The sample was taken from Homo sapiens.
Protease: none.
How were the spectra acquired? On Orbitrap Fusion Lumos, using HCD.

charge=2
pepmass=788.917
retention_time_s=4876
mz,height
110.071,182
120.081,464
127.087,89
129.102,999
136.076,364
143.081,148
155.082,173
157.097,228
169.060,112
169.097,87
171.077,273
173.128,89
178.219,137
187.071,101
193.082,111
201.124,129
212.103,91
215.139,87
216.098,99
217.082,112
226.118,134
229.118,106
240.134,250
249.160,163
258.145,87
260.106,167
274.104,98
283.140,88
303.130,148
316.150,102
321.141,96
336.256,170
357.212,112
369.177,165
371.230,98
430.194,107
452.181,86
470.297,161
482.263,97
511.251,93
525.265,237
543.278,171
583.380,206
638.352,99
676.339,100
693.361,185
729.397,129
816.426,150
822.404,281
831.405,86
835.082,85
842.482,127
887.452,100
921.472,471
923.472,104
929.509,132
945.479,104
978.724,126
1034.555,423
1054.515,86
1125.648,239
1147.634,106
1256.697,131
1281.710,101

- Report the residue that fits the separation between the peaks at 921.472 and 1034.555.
  The residue matching the gap of 113.083 is leucine or isoleucine (L/I), residue mass 113.084.

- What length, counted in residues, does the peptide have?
  15 residues in total.

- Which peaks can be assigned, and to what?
  129.10 a2, 921.47 y8, 1034.56 y9, 822.40 y7, 1125.65 b11, 525.27 b6-H2O, 157.10 b2, 693.36 y6, 543.28 b6, 260.11 internal MQ, 470.30 internal IVEK, 303.13 y3-H2O, 1256.70 b12, 201.12 internal SL, 169.06 internal EG-H2O, 357.21 internal VEK, 193.08 y2, 430.19 b5, 229.12 internal VE, 1147.63 y10, 187.07 internal EG, 676.34 y6-NH3, 638.35 b7-H2O, 216.10 internal QS, 274.10 internal EGS, 371.23 internal EKI, 321.14 y3, 173.13 internal SL-CO, 258.15 a3, 452.18 y4

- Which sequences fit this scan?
  GVEGSLIVEKIMQSS (very high)

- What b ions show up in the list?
  b2, b5, b6, b11 and b12.

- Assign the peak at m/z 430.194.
  That peak, m/z 430.194, is b5: the first 5 residues (GVEGS), charge 1+.

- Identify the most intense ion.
  m/z 129.102 = a2; the first 2 residues (GV), charge 1+, minus CO.

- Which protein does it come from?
  60 kDa heat shock protein, mitochondrial (HSPD1, P10809), residues 484 to 498.